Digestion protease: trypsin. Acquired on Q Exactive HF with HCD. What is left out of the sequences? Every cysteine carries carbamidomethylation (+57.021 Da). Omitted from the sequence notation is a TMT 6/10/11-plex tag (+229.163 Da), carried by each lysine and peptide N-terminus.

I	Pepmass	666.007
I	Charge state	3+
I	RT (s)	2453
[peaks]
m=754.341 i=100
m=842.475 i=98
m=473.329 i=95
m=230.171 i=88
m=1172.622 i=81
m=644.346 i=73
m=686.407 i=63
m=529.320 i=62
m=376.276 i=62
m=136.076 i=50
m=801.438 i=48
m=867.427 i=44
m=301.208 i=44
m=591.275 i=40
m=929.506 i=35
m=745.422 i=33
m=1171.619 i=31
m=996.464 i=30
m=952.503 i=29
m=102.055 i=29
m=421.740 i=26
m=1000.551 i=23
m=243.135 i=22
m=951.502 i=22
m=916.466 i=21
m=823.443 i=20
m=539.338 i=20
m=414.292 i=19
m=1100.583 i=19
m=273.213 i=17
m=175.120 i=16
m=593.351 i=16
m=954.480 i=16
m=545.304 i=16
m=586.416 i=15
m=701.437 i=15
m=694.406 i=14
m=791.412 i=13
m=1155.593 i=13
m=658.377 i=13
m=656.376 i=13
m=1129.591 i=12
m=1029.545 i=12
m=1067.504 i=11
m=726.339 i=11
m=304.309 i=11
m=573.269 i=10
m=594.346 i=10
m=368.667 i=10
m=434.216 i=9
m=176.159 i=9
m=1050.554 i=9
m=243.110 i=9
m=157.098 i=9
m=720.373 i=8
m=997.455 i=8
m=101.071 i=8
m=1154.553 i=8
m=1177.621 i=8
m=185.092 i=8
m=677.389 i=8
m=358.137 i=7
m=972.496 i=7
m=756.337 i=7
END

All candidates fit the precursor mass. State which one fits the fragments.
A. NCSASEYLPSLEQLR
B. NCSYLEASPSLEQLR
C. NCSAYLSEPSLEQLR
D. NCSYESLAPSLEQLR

Select B (NCSYLEASPSLEQLR).

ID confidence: very high
Ions assigned: 101.071 = Imm-Q | 102.055 = Imm-E | 136.076 = Imm-Y | 175.120 = y1 | 230.171 = whole tag | 421.740 = y7^2+ | 545.304 = y4 | 573.269 = b3-H2O | 591.275 = b3 | 745.422 = y6 | 754.341 = b4 | 842.475 = y7 | 867.427 = b5 | 929.506 = y8 | 996.464 = b6 | 1000.551 = y9 | 1067.504 = b7 | 1129.591 = y10 | 1154.553 = b8
Probably mixed in: SYLTEQVNQDLPK [z=3] - 376.276 = y1 | 473.329 = y2 | 586.416 = y3 | 593.351 = b3 | 701.437 = y4 | 823.443 = b5 | 951.502 = b6